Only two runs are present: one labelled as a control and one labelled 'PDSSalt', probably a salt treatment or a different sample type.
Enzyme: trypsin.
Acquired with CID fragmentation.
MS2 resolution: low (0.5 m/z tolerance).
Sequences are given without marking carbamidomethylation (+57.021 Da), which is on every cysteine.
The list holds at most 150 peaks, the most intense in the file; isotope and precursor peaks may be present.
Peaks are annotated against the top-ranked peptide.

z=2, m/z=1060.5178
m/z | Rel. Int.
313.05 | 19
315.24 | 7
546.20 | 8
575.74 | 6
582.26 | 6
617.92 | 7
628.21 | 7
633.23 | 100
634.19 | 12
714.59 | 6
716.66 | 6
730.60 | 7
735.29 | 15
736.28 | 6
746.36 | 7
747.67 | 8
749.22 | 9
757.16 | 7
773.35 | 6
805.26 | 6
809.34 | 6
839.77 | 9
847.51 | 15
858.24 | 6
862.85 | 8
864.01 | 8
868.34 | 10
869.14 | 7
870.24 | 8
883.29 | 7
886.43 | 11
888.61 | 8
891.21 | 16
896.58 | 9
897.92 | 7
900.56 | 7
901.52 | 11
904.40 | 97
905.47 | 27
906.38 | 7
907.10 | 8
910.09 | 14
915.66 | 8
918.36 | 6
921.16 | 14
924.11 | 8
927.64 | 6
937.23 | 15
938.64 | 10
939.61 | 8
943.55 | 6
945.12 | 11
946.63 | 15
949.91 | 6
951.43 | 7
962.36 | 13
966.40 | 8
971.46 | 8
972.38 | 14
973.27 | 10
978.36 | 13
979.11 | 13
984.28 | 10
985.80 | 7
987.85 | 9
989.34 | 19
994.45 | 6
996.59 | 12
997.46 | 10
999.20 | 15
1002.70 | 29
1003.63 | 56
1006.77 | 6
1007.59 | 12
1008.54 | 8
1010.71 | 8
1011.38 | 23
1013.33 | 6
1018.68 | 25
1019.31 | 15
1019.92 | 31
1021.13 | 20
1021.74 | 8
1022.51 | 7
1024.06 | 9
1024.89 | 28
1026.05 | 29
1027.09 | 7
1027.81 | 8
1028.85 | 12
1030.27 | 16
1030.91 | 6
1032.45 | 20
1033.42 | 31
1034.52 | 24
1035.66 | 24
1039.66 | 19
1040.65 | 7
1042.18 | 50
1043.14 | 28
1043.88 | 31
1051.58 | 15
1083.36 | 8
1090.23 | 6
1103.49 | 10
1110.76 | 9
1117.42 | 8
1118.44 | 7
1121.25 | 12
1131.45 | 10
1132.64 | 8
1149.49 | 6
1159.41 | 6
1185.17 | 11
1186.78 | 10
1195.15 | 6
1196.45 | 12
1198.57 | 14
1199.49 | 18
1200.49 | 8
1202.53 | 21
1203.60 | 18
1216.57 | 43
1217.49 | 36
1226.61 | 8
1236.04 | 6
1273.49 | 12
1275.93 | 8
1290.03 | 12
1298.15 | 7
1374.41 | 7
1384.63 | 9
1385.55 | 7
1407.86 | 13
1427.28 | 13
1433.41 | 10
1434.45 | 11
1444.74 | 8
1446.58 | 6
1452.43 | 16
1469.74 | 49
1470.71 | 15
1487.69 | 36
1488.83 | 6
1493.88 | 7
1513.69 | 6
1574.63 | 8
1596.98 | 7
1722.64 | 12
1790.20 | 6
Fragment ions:
| m/z | ion |
|---|---|
| 633.23 | y6 |
| 904.40 | y9 |
| 1003.63 | y10 |
| 1469.74 | b14-18 |
| 1216.57 | b11 |
| 1487.69 | b14 |
| 1217.49 | b11 iso1 |
| 905.47 | y9 iso1 |
| 1202.53 | y12 |
| 989.34 | b9 |
| 1199.49 | b11-17 |
| 1203.60 | y12 iso1 |
| 847.51 | y8 |
| 1051.58 | parent-18^2 |
| 1198.57 | b11-18 |
| 972.38 | b9-17 |
| 1273.49 | b12 |
| 634.19 | y6 iso1 |
| 886.43 | y9-18 |
| 973.27 | b9-17 iso1 |
| 1131.45 | y11 |
| 938.64 | y18^2 |
| 1574.63 | b15 |
| 1200.49 | b11-17 iso1 |
| 971.46 | b9-18 |
| 1117.42 | b10 |
| 546.20 | y5 |
| 1444.74 | y14 |
| 1132.64 | y11 iso1 |
| 746.36 | y7 |
| 1118.44 | b10 iso1 |
| 1488.83 | b14 iso1 |
| 805.26 | b7 |
| 918.36 | b8 |
Peptide call: MINTSEEIAQVGTISANGER
Certainty: 0.90
Modified residues: none | Elemental formula: C86H146N26O34S | Monoisotopic mass: 2119.0215 Da | Intensity explained: 36% | Neutral mass: 2119.021 Da | Order not fixed by the main ion series: M1-I2, N3-E6, A16-R20